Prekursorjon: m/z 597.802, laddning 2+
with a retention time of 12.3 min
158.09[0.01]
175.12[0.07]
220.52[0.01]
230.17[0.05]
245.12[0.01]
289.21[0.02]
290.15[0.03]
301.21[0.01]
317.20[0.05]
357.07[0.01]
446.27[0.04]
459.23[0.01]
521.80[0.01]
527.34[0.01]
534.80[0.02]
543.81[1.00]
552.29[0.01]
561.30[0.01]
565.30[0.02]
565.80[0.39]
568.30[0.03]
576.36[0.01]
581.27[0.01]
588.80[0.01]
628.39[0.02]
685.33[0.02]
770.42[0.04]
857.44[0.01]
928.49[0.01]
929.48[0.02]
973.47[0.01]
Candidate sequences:
#1 (tmt)-AAM(ox)DDTAVR	90%
Modifications: a TMT 6/10/11-plex tag on the N-terminus and oxidation on M3; Chemical formula: C45[13C]4H84N13[15N]O18S; Calculated monoisotopic mass: 1193.5913 Da; Bonds covered: 4 of 8; Neutral mass: 1193.589 Da
What each peak is: y1-NH3 = 158.09, y1 = 175.12, intact tag = 230.17, b1 = 301.21, y4 = 446.27, y5 = 561.30, parent-CH4SO++ = 565.80, parent-H2O++ = 588.80, b5-CH4SO = 685.33

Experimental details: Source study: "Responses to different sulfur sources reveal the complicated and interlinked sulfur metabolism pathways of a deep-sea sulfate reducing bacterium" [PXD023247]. Sample source (organism): Oceanidesulfovibrio marinus. Experimental condition: run type: fraction series; strain: CS1; material: cells. Protein digestion was performed with trypsin. MS instrument: Q Exactive Plus | fragmentation: HCD.